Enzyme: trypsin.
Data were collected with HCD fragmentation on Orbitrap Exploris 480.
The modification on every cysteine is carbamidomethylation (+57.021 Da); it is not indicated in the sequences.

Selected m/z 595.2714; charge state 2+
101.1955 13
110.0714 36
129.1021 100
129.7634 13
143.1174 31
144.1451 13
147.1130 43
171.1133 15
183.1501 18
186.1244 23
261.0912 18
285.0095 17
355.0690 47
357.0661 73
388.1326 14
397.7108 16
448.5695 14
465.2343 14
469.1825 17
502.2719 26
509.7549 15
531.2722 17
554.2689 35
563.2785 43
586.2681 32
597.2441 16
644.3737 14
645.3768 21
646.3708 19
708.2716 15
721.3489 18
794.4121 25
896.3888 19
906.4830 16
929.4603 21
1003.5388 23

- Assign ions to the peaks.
  147.1130 = y1 +K | 721.3489 = y6 | 929.4603 = y8 +AH | 465.2343 = y8++ | 261.0912 = b2 +EM | 469.1825 = b4 +AH | 597.2441 = b5 +Q | 896.3888 = b8 +ELG | 129.1021 = y1-H2O | 794.4121 = y7-CH4SO | 708.2716 = b6-H2O | 586.2681 = precursor-H2O++ | 110.0714 = imm. H

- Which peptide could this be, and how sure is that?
  EMAHQELGM[Oxidation]K - 99%

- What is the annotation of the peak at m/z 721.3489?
  That's y6 at m/z 721.3489, in other words the last 6 residues (QELGMK), charge 1+.